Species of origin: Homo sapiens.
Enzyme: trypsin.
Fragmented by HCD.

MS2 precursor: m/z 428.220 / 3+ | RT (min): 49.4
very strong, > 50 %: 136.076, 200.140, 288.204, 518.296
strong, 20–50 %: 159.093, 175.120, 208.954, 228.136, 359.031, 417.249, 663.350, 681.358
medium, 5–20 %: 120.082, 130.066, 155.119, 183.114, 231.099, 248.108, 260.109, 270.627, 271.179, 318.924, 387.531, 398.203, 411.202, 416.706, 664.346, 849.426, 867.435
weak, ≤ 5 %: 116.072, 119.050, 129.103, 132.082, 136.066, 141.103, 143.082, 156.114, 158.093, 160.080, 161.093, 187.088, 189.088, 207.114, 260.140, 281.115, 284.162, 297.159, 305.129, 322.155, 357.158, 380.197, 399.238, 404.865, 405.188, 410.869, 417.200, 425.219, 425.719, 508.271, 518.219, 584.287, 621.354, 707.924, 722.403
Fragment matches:
518.296: y4
288.204: y2
136.076: immonium Y
200.140: a2
159.093: immonium W
681.358: y5
175.120: y1
417.249: y3
663.350: y5-H2O
228.136: b2
849.426: y6-H2O
271.179: y2-NH3
231.099: internal TE
867.435: y6
398.203: b4-H2O
584.287: b5-H2O
399.238: y3-H2O
297.159: b3-H2O
161.093: internal ST-CO
158.093: y1-NH3
189.088: internal ST
425.219: y6-H2O++
Suggested sequence: NLSTWYTELR (99%)
Modifications: none; Chemical formula: C58H87N15O18; Stretches of unproven order: N1-L2, S3-T4